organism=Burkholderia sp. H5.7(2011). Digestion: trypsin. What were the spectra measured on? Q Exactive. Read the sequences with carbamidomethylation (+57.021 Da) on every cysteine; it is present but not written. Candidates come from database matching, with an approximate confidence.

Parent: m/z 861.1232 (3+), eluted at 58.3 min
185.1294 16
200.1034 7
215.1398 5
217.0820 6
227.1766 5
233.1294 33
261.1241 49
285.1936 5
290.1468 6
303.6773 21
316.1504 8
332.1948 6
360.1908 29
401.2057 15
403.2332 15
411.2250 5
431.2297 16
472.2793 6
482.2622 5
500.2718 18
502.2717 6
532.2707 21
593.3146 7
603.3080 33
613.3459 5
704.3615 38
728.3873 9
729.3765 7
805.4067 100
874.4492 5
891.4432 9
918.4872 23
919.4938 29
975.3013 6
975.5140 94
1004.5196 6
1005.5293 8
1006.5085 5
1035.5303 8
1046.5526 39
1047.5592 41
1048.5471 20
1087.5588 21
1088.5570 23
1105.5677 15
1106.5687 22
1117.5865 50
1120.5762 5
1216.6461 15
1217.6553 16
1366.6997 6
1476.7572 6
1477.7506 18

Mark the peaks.
- y2, 290.1468
- y3, 403.2332
- y4, 532.2707
- y5, 603.3080
- y6, 704.3615
- y7, 805.4067
- y8, 918.4872
- y9, 975.5140
- y10, 1046.5526
- y11, 1117.5865
- y12, 1216.6461
- y14, 1476.7572
- b2, 185.1294
- b4, 401.2057
- b5, 500.2718
- b6, 613.3459
- b7, 728.3873
- b8, 891.4432
- b9, 1004.5196
- b10, 1105.5677
- b5-H2O, 482.2622
- b10-H2O, 1087.5588
- a5, 472.2793
- AAG internal, 200.1034
- LT internal, 215.1398
- SE internal, 217.0820
- PY-CO internal, 233.1294
- PY internal, 261.1241
- SEV internal, 316.1504
- PYV internal, 360.1908
- PYVA internal, 431.2297
- b9 isotope, 1005.5293
- y10 isotope, 1047.5592
- b10-H2O isotope, 1088.5570
- y12 isotope, 1217.6553

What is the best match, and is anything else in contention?
- LASEVLDYLTPYVAAGITTAELDR [99%]

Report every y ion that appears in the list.
y2, y3, y4, y5, y6, y7, y8, y9, y10, y11, y12 and y14.

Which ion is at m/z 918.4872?
Peak at m/z 918.4872, assigned y8: the last 8 residues (ITTAELDR), charge 1+.

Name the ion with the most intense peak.
The ion at m/z 805.4067 is y7, corresponding to the last 7 residues (TTAELDR), charge 1+.

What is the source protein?
Methionine aminopeptidase (map, A0A1R1JEM9, Burkholderia ubonensis), residues 20 to 43.